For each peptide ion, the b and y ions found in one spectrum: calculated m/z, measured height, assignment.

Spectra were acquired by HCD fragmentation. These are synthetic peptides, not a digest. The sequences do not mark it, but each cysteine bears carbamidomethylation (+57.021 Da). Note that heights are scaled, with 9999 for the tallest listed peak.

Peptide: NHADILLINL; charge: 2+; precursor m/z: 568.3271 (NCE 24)
```
132.102 (rel. 400) <y1+>
246.145 (rel. 5497) <y2+>
252.109 (rel. 200) <b2+>
332.674 (rel. 300) <b6++>
359.229 (rel. 1100) <y3+>
389.216 (rel. 2099) <b7++>
438.173 (rel. 200) <b4+>
445.758 (rel. 1899) <b8++>
472.313 (rel. 200) <y4+>
502.780 (rel. 300) <b9++>
551.257 (rel. 1000) <b5+>
664.341 (rel. 4099) <b6+>
777.425 (rel. 9999) <b7+>
890.509 (rel. 6401) <b8+>
1004.552 (rel. 800) <b9+>
```

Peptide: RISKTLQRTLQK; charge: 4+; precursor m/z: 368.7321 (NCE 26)
```
147.113 (rel. 2142) <y1+>
243.163 (rel. 476) <b4++>
270.192 (rel. 2619) <b2+>
275.171 (rel. 238) <y2+>
293.687 (rel. 1666) <b5++>
296.187 (rel. 238) <y7+++>
323.206 (rel. 238) <y5++>
328.542 (rel. 476) <b8+++>
329.870 (rel. 476) <y8+++>
350.229 (rel. 476) <b6++>
357.224 (rel. 4760) <b3+>
362.224 (rel. 714) <b9+++>
372.568 (rel. 238) <y9+++>
387.235 (rel. 5478) <y6++>
399.919 (rel. 714) <b10+++>
442.605 (rel. 2619) <b11+++>
443.777 (rel. 9999) <y7++>
485.319 (rel. 8334) <b4+>
489.303 (rel. 238) <y4+>
494.301 (rel. 9047) <y8++>
542.833 (rel. 714) <b9++>
558.348 (rel. 476) <y9++>
586.367 (rel. 476) <b5+>
599.375 (rel. 2380) <b10++>
601.864 (rel. 238) <y10++>
773.463 (rel. 1190) <y6+>
```

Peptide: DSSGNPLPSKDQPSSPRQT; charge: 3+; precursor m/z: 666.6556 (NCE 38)
```
120.066 (rel. 100) <y1+>
203.066 (rel. 1400) <b2+>
248.124 (rel. 100) <y2+>
290.098 (rel. 200) <b3+>
347.120 (rel. 400) <b4+>
386.701 (rel. 800) <y7++>
404.225 (rel. 200) <y3+>
461.163 (rel. 900) <b5+>
501.278 (rel. 2500) <y4+>
558.215 (rel. 200) <b6+>
572.291 (rel. 1500) <y10++>
588.310 (rel. 1600) <y5+>
615.807 (rel. 1200) <y11++>
664.334 (rel. 7597) <y12++>
675.342 (rel. 2099) <y6+>
720.876 (rel. 700) <y13++>
769.402 (rel. 800) <y14++>
772.395 (rel. 9999) <y7+>
900.453 (rel. 2700) <y8+>
1015.480 (rel. 2099) <y9+>
1098.506 (rel. 100) <b11+>
1143.575 (rel. 300) <y10+>
1230.607 (rel. 400) <y11+>
1327.660 (rel. 600) <y12+>
```

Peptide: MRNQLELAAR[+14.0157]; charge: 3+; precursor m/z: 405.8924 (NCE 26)
```
189.135 (rel. 2199) <y1+>
222.650 (rel. 300) <y4++>
260.172 (rel. 2099) <y2+>
265.629 (rel. 2199) <b4++>
288.149 (rel. 200) <b2+>
322.171 (rel. 800) <b5++>
331.209 (rel. 6801) <y3+>
386.692 (rel. 500) <b6++>
402.192 (rel. 900) <b3+>
444.293 (rel. 9999) <y4+>
514.271 (rel. 300) <b9++>
530.250 (rel. 9599) <b4+>
542.815 (rel. 300) <y9++>
573.336 (rel. 8197) <y5+>
643.334 (rel. 2900) <b5+>
686.420 (rel. 500) <y6+>
772.377 (rel. 3401) <b6+>
```

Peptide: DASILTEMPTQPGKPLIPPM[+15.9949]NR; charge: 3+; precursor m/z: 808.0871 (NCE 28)
```
175.119 (rel. 870) <y1+>
187.071 (rel. 1087) <b2+>
274.103 (rel. 3261) <b3+>
315.655 (rel. 435) <y5++>
387.187 (rel. 1739) <b4+>
477.266 (rel. 652) <y8++>
500.271 (rel. 870) <b5+>
618.350 (rel. 1522) <y11++>
630.303 (rel. 7392) <y5+>
730.362 (rel. 652) <b7+>
743.387 (rel. 1087) <y6+>
781.430 (rel. 8695) <y14++>
846.950 (rel. 5000) <y15++>
861.402 (rel. 652) <b8+>
911.471 (rel. 4130) <y16++>
945.506 (rel. 652) <b18++>
953.524 (rel. 4782) <y8+>
961.995 (rel. 9999) <y17++>
1018.537 (rel. 6957) <y18++>
1235.693 (rel. 3261) <y11+>
```